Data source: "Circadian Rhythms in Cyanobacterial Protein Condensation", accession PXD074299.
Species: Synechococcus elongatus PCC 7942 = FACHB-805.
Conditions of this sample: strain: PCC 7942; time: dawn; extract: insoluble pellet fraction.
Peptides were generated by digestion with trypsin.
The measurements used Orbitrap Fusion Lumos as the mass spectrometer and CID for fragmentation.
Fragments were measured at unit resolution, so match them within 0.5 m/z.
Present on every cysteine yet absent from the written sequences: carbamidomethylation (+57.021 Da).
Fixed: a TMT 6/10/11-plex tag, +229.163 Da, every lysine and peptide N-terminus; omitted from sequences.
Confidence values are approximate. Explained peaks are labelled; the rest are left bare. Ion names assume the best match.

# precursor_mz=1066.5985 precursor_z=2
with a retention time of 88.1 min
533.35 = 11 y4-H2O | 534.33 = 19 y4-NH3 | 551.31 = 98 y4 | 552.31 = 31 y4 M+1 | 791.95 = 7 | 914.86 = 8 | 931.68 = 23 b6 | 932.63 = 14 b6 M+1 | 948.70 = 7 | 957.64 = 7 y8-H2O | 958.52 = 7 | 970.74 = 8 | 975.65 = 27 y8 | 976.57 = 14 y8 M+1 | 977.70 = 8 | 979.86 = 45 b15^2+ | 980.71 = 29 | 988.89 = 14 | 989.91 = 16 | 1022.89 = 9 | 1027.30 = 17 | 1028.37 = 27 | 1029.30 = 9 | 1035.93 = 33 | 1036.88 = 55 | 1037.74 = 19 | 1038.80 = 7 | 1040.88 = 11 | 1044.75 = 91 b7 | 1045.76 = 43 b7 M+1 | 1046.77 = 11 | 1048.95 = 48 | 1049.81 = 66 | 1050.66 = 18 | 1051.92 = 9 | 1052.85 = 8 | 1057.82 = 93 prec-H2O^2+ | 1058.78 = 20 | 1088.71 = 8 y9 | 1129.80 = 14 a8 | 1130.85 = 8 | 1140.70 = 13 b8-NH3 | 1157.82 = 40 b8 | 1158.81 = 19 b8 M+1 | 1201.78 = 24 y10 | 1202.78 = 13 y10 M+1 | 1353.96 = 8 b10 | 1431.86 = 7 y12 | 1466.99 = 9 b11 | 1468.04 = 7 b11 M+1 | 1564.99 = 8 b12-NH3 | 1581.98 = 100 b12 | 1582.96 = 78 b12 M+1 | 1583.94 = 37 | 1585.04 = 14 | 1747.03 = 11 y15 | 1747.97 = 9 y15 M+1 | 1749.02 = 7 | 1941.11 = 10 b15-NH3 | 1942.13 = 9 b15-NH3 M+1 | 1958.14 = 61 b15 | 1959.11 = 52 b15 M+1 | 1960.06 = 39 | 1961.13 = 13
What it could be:
1) RTTITELLPVIDNFDR (prob. 0.99)
Formula: C92[13C]4H159N24[15N]O29 | Error: -0.7 ppm | Matched intensity: 63% | Bonds covered: 9 of 15 | Neutral mass: 2131.182 Da | Residues whose order the peaks leave open: T2-I4, T5-E6, P9-V10, N13-D15